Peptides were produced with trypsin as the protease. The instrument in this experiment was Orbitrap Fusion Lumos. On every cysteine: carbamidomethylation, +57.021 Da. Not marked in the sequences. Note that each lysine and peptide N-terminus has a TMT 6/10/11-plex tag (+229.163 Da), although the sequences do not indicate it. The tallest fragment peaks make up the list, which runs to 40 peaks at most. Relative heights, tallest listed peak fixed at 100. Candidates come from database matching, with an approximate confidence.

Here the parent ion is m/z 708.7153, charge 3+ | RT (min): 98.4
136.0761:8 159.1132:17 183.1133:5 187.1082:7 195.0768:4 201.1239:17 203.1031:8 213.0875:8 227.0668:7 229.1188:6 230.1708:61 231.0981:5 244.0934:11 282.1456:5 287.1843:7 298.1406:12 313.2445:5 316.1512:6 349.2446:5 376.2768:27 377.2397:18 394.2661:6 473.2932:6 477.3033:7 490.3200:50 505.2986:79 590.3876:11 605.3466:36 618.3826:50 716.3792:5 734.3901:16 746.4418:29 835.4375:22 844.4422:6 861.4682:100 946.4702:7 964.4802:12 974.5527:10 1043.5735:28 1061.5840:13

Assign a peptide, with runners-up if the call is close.
FQIQDISVETEDNK [very high]

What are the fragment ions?
y1 376.2768, y2 490.3200, y3 605.3466, y4 734.3901, y5 835.4375, y6 964.4802, b1 377.2397, b2 505.2986, b3 618.3826, b4 746.4418, b5 861.4682, b6 974.5527, b7 1061.5840, y2-NH3 473.2932, y4-H2O 716.3792, y6-H2O 946.4702, b5-NH3 844.4422, b7-H2O 1043.5735, a1 349.2446, a2 477.3033, a3 590.3876, int SV-CO 159.1132, int IS-H2O 183.1133, int SV 187.1082, int IS 201.1239, int ET-CO 203.1031, int ET-H2O 213.0875, int DI 229.1188, int ET 231.0981, int QD 244.0934, int DIS-H2O 298.1406, int DIS 316.1512, tag ion 230.1708

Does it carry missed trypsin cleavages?
Zero missed sites.

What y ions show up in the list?
y1, y2, y3, y4, y5 and y6.